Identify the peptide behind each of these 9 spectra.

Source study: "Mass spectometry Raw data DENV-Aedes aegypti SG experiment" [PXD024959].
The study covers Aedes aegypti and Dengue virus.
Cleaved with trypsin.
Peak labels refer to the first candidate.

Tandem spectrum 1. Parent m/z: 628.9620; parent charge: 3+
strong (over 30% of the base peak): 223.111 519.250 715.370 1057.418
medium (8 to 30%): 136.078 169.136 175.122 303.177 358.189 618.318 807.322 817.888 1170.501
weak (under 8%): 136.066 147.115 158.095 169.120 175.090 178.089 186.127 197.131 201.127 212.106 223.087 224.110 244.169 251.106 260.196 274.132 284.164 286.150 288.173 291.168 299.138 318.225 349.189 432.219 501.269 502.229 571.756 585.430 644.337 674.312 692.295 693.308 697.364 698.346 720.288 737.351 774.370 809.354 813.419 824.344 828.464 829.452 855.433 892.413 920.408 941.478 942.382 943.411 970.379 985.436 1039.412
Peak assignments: 286.15 (y2-NH3), 303.18 (y2), 358.19 (y6^2+), 432.22 (y3), 502.23 (y4-NH3), 519.25 (y4), 618.32 (y5), 697.36 (y6-H2O), 698.35 (y6-NH3), 715.37 (y6), 737.35 (y12-NH3^2+), 774.37 (y13^2+), 809.35 (b7-H2O), 817.89 (y14^2+), 1039.41 (b9-H2O), 1057.42 (b9), 1170.50 (b10)
Likeliest peptide: SYSGREFDDLPVSEQR
P(correct): 0.99
Precursor mass error: -0.4 ppm; Cleavages seen: 8 of 15

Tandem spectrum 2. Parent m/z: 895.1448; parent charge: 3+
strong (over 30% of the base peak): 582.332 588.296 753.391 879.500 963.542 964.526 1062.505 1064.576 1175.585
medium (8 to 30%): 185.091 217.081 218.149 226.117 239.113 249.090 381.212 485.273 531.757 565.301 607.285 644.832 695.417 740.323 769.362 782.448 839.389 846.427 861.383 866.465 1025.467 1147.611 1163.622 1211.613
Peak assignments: 217.08 (b2), 218.15 (y2), 226.12 (internal-PQ), 249.09 (internal-M(+15.99)T), 381.21 (y3), 531.76 (b10^2+), 588.30 (b11^2+), 607.29 (internal-PQFYA), 644.83 (b12^2+), 753.39 (y6), 866.47 (y7), 1062.51 (b10), 1064.58 (y9), 1147.61 (y10-CH4SO), 1175.59 (b11), 1211.61 (y10)
Likeliest peptide: SELGGKFEDVILALM(+15.99)TPLPQFYAK
P(correct): 0.90
Precursor mass error: +5.5 ppm; Cleavages seen: 10 of 23

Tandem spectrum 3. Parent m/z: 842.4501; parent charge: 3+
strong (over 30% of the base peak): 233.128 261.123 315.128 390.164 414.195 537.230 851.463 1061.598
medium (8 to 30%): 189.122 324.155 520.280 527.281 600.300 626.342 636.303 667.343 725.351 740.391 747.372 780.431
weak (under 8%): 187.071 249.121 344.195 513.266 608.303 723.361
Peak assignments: 187.07 (b2), 189.12 (y2), 315.13 (b3), 324.16 (internal-PPE), 344.20 (internal-PVF), 390.16 (internal-PYE), 414.20 (b4), 527.28 (b5), 537.23 (internal-PYEF), 600.30 (internal-PIPYE), 626.34 (b6), 636.30 (internal-PYEFV), 667.34 (internal-PPEPVF), 723.36 (b7-NH3), 725.35 (y6), 740.39 (b7), 747.37 (internal-PIPYEF)
Likeliest peptide: GEQVIVNPPEPVFLAPIPYEFVA
P(correct): 0.90
Precursor mass error: +1.2 ppm; Cleavages seen: 8 of 22

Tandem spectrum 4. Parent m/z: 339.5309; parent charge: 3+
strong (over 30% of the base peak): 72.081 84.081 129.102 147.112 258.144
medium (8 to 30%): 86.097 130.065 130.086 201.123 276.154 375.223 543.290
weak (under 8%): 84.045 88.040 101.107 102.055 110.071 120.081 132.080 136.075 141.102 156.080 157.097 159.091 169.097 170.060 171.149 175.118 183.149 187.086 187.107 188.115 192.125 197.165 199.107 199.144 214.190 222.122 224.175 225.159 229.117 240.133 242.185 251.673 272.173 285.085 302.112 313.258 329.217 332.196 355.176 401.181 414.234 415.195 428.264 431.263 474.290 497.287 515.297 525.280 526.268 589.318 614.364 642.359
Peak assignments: 72.08 (V immonium), 84.05 (E-H2O immonium), 84.08 (K-NH3 immonium), 86.10 (L/I immonium), 88.04 (D immonium), 101.11 (a1), 102.06 (E immonium), 129.10 (y1-H2O), 130.09 (y1-NH3), 147.11 (y1), 159.09 (W immonium), 171.15 (internal-VV-CO), 188.12 (y3^2+), 199.14 (internal-VV), 201.12 (internal-VE-CO), 214.19 (a2), 224.18 (b2-H2O), 225.16 (b2-NH3), 229.12 (internal-VE), 242.19 (b2), 258.14 (y2-H2O), 276.15 (y2), 302.11 (internal-WD), 375.22 (y3), 401.18 (internal-WDV), 415.20 (internal-IWD), 428.26 (b3), 474.29 (y4), 515.30 (a4), 525.28 (b4-H2O), 526.27 (b4-NH3), 543.29 (b4), 589.32 (y5), 614.36 (a5), 642.36 (b5)
Likeliest peptide: KIWDVVEK
P(correct): 0.99
Precursor mass error: +0.6 ppm; Cleavages seen: 6 of 7

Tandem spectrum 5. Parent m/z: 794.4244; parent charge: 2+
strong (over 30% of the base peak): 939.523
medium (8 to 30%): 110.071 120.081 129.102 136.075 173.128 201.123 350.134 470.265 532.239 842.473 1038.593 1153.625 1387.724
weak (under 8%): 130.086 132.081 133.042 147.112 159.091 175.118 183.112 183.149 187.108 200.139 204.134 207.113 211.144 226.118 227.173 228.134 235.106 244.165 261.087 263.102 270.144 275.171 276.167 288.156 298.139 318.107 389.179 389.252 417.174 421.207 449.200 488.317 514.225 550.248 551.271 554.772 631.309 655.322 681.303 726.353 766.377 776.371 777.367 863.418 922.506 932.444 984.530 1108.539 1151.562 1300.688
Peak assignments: 120.08 (F immonium), 173.13 (a2), 175.12 (y1), 183.11 (b2-H2O), 187.11 (internal-VS), 201.12 (b2), 207.11 (internal-SF-CO), 226.12 (internal-PQ), 235.11 (internal-SF), 263.10 (internal-FD), 270.14 (b3-H2O), 276.17 (y2), 288.16 (b3), 350.13 (internal-SFD), 389.25 (y3), 449.20 (internal-VSFD), 470.27 (y8^2+), 488.32 (y4), 532.24 (b5-H2O), 550.25 (b5), 631.31 (b6-H2O), 842.47 (y7), 922.51 (y8-NH3), 939.52 (y8), 1038.59 (y9), 1153.63 (y10), 1300.69 (y11), 1387.72 (y12)
Likeliest peptide: TVSFDVPPQEVLTR
P(correct): 0.99
Precursor mass error: +2.4 ppm; Cleavages seen: 10 of 13

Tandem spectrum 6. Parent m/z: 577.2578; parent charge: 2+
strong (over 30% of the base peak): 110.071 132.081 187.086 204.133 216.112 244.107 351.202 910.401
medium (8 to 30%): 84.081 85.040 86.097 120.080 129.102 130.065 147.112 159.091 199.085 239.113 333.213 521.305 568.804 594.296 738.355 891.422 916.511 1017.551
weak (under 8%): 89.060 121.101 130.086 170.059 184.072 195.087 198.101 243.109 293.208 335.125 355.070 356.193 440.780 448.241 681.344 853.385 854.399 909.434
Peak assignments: 84.08 (K-NH3 immonium), 86.10 (L/I immonium), 120.08 (F immonium), 129.10 (y1-H2O), 130.09 (y1-NH3), 147.11 (y1), 159.09 (W immonium), 204.13 (y2), 216.11 (a2), 244.11 (b2), 351.20 (y3), 521.31 (y5), 681.34 (y6), 738.36 (y7), 853.39 (y8), 910.40 (y9)
Likeliest peptide: GWGDGC(+57.02)GLFGK
P(correct): 0.99
Precursor mass error: -1.0 ppm; Cleavages seen: 8 of 10

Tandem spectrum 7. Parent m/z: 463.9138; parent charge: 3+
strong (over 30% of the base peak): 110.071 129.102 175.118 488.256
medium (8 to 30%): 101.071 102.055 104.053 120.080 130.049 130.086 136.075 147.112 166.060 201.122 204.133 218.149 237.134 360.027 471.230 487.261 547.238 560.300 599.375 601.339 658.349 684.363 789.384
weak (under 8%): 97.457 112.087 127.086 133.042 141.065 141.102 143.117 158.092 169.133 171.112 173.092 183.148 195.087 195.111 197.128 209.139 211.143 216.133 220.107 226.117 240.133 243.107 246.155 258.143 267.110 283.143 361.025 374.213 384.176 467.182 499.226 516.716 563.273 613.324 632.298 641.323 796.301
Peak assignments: 101.07 (Q immonium), 104.05 (M immonium), 112.09 (R-NH3 immonium), 158.09 (y1-NH3), 175.12 (y1), 246.16 (y2), 374.21 (y3), 471.23 (y4-NH3), 488.26 (y4), 601.34 (y5), 641.32 (b6-NH3), 658.35 (b6), 789.38 (b7)
Likeliest peptide: KIQSSNMLNQAR
P(correct): 0.99
Precursor mass error: +0.1 ppm; Cleavages seen: 6 of 11

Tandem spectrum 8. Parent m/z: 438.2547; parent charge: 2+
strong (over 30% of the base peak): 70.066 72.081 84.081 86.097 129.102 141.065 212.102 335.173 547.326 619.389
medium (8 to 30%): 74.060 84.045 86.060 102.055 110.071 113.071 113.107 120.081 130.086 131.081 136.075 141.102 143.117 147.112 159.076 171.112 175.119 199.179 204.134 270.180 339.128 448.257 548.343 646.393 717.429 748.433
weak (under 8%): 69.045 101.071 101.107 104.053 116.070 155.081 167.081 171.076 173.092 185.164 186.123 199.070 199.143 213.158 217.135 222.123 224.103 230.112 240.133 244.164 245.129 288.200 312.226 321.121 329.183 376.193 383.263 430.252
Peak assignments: 72.08 (V immonium), 74.06 (T immonium), 84.08 (K-NH3 immonium), 86.10 (L/I immonium), 101.11 (K immonium), 104.05 (M immonium), 129.10 (y1-H2O), 130.09 (y1-NH3), 131.08 (a2), 141.07 (b2-H2O), 143.12 (internal-AV-CO), 147.11 (y1), 155.08 (internal-TA-H2O), 159.08 (b2), 171.11 (internal-AV), 173.09 (internal-TA), 185.16 (internal-VL-CO), 186.12 (y2-H2O), 199.14 (internal-VV), 204.13 (y2), 212.10 (b3-H2O), 213.16 (internal-VL), 217.14 (internal-LM-CO), 230.11 (b3), 245.13 (internal-LM), 270.18 (internal-AVV), 312.23 (internal-VVL), 329.18 (b4), 335.17 (y3), 383.26 (internal-AVVL), 448.26 (y4), 547.33 (y5), 646.39 (y6), 717.43 (y7)
Likeliest peptide: GTAVVLMGK
P(correct): 0.99
Precursor mass error: +0.3 ppm; Cleavages seen: 7 of 8

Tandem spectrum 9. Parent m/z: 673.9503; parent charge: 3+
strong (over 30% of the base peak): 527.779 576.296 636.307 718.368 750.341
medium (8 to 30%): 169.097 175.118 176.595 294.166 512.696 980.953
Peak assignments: 175.12 (y1), 294.17 (b2), 512.70 (b9^2+), 636.31 (y5)
Likeliest peptide: RHPDGDEGC(+57.02)M(+15.99)VNPSYNR
P(correct): 0.90
Precursor mass error: -1.6 ppm; Cleavages seen: 4 of 16